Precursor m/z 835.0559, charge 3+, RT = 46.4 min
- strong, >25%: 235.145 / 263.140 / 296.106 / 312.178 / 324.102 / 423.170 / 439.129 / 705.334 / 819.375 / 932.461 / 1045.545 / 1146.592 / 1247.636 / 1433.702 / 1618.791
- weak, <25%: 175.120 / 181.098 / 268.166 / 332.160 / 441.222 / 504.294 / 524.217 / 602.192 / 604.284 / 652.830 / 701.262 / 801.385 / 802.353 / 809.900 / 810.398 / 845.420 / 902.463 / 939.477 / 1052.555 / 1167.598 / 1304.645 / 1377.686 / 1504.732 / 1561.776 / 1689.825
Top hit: VYC(+57.02)YDIAGGAGETTLINTYEHR
Confidence: 0.99
Other candidates: none close
Modified residues: carbamidomethylation on C3; Chemical formula: C109H163N29O37S; Matched intensity: 86%; Bonds covered: 18 of 21; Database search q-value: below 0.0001; Protein match: Mitotic checkpoint protein BUB3 (FUG_LOCUS356206, A0A2H3FGJ2); Protein positions: 39-60; Neutral mass: 2502.146 Da
Ions assigned:
819.375	y6
439.129	int C(+57.02)YD
932.461	y7
235.145	a2
1247.636	y10
1146.592	y9
1045.545	y8
1433.702	y12
324.102	int YC(+57.02)
312.178	y2
423.170	b3
296.106	int YC(+57.02)-CO
263.140	b2
705.334	y5
1618.791	y15
845.420	y16++
441.222	y3
604.284	y4
175.120	y1
810.398	y15++ M+1
1689.825	y16
602.192	int YC(+57.02)YD
809.900	y15++
802.353	y6-NH3
801.385	y15-NH3++
1504.732	y13
1561.776	y14
701.262	b5

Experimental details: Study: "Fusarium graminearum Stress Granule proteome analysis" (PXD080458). Species of origin: Fusarium graminearum. Conditions of this sample: extract: stress granule-enriched fraction. Digest: trypsin. Instrument: Q Exactive.